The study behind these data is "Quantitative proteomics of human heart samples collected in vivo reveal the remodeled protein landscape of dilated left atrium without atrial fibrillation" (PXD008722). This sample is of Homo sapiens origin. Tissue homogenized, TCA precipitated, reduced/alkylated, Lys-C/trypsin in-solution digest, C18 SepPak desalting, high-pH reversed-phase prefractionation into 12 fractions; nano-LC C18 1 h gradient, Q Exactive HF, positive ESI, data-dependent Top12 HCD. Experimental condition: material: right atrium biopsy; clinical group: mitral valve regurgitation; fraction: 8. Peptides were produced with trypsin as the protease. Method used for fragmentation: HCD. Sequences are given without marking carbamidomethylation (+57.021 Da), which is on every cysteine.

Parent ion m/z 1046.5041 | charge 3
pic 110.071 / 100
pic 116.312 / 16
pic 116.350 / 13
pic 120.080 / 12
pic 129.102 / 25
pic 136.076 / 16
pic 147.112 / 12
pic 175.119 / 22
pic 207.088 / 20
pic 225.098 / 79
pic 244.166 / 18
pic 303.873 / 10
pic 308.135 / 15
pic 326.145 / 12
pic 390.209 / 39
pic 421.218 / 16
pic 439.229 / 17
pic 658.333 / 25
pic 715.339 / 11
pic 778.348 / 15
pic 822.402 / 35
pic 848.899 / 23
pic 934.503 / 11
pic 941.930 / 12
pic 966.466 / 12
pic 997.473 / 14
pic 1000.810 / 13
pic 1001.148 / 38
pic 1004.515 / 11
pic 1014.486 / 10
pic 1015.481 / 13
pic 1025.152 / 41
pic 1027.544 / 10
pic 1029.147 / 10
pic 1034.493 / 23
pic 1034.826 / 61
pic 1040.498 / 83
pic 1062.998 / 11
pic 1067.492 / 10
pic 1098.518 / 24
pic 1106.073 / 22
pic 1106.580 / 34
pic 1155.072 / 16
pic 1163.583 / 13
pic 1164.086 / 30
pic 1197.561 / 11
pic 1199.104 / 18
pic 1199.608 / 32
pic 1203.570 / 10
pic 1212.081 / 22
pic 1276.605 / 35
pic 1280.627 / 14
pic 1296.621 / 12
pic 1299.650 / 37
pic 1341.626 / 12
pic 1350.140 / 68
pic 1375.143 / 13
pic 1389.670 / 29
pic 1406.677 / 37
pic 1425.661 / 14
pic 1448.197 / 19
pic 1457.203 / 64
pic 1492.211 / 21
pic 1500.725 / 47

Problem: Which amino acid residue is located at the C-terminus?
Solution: R, arginine.

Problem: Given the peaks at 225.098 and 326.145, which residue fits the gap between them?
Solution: The step is 101.047; threonine (T) has residue mass 101.048 and matches it.

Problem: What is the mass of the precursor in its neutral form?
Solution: Neutral mass = 3 × (m/z − 1.00728) = 3136.490 Da.

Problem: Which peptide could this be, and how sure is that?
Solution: HSTIFENLANKADRDQ[Deamidated]YELLCLDNTR
Match probability: 98%

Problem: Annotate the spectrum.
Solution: 175.12 y1 | 390.21 y3 | 778.35 y6 | 1004.52 y8 | 1296.62 y10 | 1425.66 y11 | 848.90 y13++ | 941.93 y15++ | 1063.00 y17++ | 1098.52 y18++ | 1212.08 y20++ | 1276.61 y21++ | 1350.14 y22++ | 1406.68 y23++ | 1457.20 y24++ | 1500.73 y25++ | 1000.81 y25+++ | 225.10 b2 | 326.15 b3 | 439.23 b4 | 715.34 b6 | 1067.49 b18++ | 997.47 y16-NH3++ | 1203.57 y20-NH3++ | 1341.63 y22-NH3++ | 1448.20 y24-H2O++ | 1492.21 y25-NH3++ | 207.09 b2-H2O | 308.14 b3-H2O | 421.22 b4-H2O | 1040.50 p-H2O+++ | 110.07 imm. H | 120.08 imm. F | 136.08 imm. Y | 1001.15 y25+++ 13C